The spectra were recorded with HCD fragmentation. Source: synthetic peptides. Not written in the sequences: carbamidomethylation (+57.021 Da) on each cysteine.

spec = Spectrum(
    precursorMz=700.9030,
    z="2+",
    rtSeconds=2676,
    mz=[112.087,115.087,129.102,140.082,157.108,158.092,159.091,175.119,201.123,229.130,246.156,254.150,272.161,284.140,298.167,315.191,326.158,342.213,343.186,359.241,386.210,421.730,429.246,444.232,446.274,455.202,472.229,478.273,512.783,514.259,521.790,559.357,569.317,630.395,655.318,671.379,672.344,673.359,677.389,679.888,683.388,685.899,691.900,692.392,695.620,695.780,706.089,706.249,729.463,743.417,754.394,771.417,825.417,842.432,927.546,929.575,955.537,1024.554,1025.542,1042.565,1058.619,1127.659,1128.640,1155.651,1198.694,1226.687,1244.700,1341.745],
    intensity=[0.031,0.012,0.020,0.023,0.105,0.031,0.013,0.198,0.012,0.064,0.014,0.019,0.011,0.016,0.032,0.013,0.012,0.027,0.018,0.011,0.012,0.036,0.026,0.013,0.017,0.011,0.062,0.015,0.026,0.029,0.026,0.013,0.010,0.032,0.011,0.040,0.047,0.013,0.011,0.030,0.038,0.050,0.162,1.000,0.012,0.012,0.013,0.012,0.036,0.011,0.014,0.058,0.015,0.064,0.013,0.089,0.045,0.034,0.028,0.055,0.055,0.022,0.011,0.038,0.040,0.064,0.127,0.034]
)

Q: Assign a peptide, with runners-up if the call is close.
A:
#1 RWESLVALSLAR (very high, 99%)

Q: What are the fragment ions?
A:
112.09 Imm-R-NH3
157.11 y1-H2O
158.09 y1-NH3
159.09 Imm-W
175.12 y1
201.12 int SL
229.13 y2-NH3
246.16 y2
254.15 int ALS-H2O
272.16 int ALS
315.19 a2
326.16 b2-NH3
342.21 y3-NH3
343.19 b2
359.24 y3
386.21 b6++
421.73 b7++
429.25 y4-NH3
444.23 a3
446.27 y4
455.20 b3-NH3
472.23 b3
478.27 b8++
512.78 b9-H2O++
521.79 b9++
559.36 y5
569.32 b10-H2O++
630.40 y6
655.32 b5-NH3
672.34 b5
691.90 precursor-H2O++
692.39 precursor-NH3++
729.46 y7
743.42 a6
754.39 b6-NH3
771.42 b6
825.42 b7-NH3
927.55 a8
929.58 y9
955.54 b8
1024.55 b9-H2O
1025.54 b9-NH3
1042.57 b9
1058.62 y10
1127.66 a10
1155.65 b10
1198.69 a11
1226.69 b11
1244.70 y11

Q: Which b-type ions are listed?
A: b2, b3, b5, b6, b7, b8, b9, b10 and b11.

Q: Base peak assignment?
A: m/z 692.392: precursor-NH3++, the whole peptide after loss of ammonia.

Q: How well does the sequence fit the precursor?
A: Computed m/z 700.9041, giving -1.5 ppm error.